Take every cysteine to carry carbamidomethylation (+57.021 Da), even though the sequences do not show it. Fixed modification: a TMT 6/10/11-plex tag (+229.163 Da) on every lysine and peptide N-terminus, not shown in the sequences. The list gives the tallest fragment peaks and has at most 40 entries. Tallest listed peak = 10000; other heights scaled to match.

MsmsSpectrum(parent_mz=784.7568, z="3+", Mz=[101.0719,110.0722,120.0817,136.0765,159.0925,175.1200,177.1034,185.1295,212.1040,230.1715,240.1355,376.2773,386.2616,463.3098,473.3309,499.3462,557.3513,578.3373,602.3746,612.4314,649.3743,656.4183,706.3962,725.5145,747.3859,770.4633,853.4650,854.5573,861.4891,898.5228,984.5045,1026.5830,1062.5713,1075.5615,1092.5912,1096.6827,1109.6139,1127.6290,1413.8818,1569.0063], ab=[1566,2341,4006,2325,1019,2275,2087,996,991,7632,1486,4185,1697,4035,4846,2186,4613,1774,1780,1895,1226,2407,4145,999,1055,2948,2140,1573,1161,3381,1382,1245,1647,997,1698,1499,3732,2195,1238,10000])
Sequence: VLDVNQQTLQMFGADSK (prob. 99%)
Calculated mass: 2351.2561 Da
Precursor mass error: -3.2 ppm
Share of listed intensity explained: 52%
Bonds covered: 13 of 16
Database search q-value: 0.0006
Order taken from the database: V1-D3, L9-Q10
Peak assignments: 101.07 -> immonium Q | 120.08 -> immonium F | 230.17 -> intact tag | 376.28 -> y1 | 463.31 -> y2 | 557.35 -> b3 | 578.34 -> y3 | 649.37 -> y4 | 656.42 -> b4 | 706.40 -> y5 | 770.46 -> b5 | 853.47 -> y6 | 898.52 -> b6 | 984.50 -> y7 | 1026.58 -> b7 | 1109.61 -> b8-H2O | 1127.63 -> b8

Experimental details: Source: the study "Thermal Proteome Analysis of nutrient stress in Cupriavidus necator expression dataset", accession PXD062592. The sample is from Cupriavidus necator H16. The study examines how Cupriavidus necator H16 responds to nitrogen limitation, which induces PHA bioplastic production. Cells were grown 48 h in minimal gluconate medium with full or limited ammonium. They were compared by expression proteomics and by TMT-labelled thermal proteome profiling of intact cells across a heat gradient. Experimental condition: strain: H16; material: cells. Proteolytic enzyme: trypsin. The mass spectrometer used for acquisition was Q Exactive. Charge deconvolution was applied to those fragments whose charge was readable.